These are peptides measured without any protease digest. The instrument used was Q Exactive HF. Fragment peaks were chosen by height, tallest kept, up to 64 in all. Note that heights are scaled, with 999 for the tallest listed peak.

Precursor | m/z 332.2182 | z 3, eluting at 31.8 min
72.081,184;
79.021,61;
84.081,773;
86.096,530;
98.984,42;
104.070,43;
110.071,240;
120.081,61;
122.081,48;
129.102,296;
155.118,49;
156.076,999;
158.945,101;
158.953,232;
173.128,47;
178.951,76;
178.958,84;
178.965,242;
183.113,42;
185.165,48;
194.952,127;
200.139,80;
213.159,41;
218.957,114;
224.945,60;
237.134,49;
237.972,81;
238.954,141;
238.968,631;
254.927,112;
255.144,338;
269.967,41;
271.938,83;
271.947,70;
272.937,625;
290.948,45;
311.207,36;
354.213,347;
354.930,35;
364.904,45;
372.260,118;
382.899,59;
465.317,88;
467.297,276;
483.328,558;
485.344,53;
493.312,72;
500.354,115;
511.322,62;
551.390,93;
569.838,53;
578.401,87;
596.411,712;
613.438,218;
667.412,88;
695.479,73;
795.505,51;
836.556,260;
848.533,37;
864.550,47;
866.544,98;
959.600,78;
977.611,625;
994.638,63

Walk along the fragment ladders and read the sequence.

From precursor m/z 332.2182 and charge 3+, the neutral mass comes to 993.633 Da.

For the y series, read from the C-terminus and start from water plus a proton (19.018):
y1 156.076: +137.058 = H
y2 255.144: +99.068 = V
y3 354.213: +99.069 = V
y4 467.297: +113.084 = L/I
y6 667.412: +200.115 = a gap that may be L/I + S, or T + V (this step gives no order)
y7 795.505: +128.093 = K
y8 866.544: +71.039 = A
From: last y ion; to: whole peptide (MH+); difference: 128.10 = K

Partial sequence: KAK(200.115 Da)LVVH. L = Leu or Ile.

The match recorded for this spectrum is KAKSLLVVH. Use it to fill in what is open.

200.115 = SL (calculated 200.116)
Whole peptide: calculated 993.634 Da, measured 993.633.

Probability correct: 0.99
Fragment matches: Imm-V 72.081 | Imm-K-NH3 84.081 | Imm-L/I 86.096 | Imm-H 110.071 | y1 156.076 | b2-NH3 183.113 | b2 200.139 | y2-H2O 237.134 | y2 255.144 | b3-NH3 311.207 | y3 354.213 | y4 467.297 | b5-NH3 511.322 | y6 667.412 | y7 795.505 | y8-H2O 848.533 | y8 866.544 | p 994.638